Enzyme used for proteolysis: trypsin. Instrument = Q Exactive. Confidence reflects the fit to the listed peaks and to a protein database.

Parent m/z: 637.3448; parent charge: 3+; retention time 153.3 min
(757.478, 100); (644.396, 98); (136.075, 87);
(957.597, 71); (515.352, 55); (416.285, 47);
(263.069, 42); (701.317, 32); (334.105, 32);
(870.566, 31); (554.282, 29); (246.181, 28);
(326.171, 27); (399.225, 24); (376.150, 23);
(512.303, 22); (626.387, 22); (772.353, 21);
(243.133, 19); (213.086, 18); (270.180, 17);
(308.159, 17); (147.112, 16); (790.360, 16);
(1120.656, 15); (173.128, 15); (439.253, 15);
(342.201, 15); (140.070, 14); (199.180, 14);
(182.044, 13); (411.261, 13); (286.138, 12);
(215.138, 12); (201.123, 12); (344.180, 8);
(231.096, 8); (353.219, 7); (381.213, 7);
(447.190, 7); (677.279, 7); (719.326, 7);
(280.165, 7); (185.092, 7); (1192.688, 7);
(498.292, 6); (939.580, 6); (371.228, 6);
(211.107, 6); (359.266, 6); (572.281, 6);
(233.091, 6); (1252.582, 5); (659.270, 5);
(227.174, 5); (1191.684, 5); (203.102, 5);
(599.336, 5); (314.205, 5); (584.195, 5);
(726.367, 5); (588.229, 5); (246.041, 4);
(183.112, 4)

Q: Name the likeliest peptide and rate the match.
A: ETLIDM[Oxidation]AYSLIEVGLVK
Confidence in the match: firm
Next best: -

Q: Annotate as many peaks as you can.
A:
ion	m/z
imm(Y)	136.075
y1	147.112
int(SL-CO)	173.128
int(SL-H2O)	183.112
int(LI-CO)	199.180
int(SL)	201.123
a2	203.102
b2-H2O	213.086
int(TL)	215.138
int(LI)	227.174
b2	231.096
int(IE)	243.133
y2	246.181
int(DM[Oxidation])	263.069
int(VGL)	270.180
int(EVG)	286.138
int(SLI)	314.205
b3-H2O	326.171
int(DM[Oxidation]A)	334.105
int(LID)	342.201
b3	344.180
y3	359.266
int(IDM[Oxidation])	376.150
int(IEVG)	399.225
y4	416.285
b4-H2O	439.253
int(IDM[Oxidation]A)	447.190
y5	515.352
b5-H2O	554.282
y6-H2O	626.387
y6	644.396
b6-H2O	701.317
b6	719.326
b7-CH4SO	726.367
y7	757.478
b7-H2O	772.353
b7	790.360
y8	870.566
y9-H2O	939.580
y9	957.597
y10	1120.656
y11	1191.684
y11 M+1	1192.688